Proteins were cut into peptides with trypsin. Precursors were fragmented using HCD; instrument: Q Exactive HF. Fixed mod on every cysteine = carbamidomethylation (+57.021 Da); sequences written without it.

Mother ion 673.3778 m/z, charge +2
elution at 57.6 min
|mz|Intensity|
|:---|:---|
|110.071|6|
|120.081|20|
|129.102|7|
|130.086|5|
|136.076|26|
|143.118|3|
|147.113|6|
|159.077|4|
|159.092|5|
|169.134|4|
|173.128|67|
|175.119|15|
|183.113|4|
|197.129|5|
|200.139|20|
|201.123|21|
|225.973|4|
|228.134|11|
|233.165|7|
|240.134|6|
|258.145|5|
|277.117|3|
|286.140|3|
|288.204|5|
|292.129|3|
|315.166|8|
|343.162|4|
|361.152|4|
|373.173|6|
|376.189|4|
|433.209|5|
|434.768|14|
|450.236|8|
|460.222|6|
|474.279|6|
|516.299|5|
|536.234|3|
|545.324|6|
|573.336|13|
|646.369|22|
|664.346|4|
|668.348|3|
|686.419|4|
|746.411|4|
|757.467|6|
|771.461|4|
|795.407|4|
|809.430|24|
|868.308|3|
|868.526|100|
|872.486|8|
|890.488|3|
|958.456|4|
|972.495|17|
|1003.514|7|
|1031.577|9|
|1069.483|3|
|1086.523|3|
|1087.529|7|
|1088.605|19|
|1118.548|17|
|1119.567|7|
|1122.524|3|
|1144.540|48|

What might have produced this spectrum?
#1 ASVGYPVVGDILR, probability 99%

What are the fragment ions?
y8 868.526 | immonium Y 136.076 | y10 1088.605 | y1 175.119 | y8(2+) 434.768 | y5 573.336 | y9 1031.577 | b4 315.166 | b5-H2O 460.222 | b3-H2O 240.134 | y2 288.204 | b3 258.145 | y9(2+) 516.299 | b2 159.077 | GDI internal 286.140

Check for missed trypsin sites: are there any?
None present.

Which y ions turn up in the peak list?
y1, y2, y5, y8, y9 and y10.